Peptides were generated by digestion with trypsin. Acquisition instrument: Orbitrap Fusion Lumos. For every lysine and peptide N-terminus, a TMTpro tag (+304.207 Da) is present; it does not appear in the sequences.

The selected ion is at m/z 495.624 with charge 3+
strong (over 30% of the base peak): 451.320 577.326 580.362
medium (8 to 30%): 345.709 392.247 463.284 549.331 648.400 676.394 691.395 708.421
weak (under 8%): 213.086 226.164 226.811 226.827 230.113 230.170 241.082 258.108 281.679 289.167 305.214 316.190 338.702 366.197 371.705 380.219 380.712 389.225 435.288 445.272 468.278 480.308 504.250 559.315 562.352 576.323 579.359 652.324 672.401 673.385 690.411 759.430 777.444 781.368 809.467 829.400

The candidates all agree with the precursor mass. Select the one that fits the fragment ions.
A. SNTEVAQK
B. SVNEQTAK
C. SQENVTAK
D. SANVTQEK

SANVTQEK, listed as D. Matched b and y ions stand at 3 for A, 3 for B, 3 for C and 10 for D.

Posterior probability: 0.99
Labelled peaks:
y1 +K 451.320
y1++ 226.164
y2 +E 580.362
y3 +Q 708.421
y4 +T 809.467
b1 +S 392.247
b2 +A 463.284
b3 +N 577.326
b4 +V 676.394
b5 +T 777.444
y2-H2O 562.352
y2-H2O++ 281.679
y3-H2O 690.411
y3-NH3 691.395
y3-H2O++ 345.709
b2-H2O 445.272
b3-H2O 559.315
b5-H2O 759.430
a2 435.288
a3 549.331
a4 648.400
int(TQ) 230.113
int(QE) 258.108
cleaved tag 305.214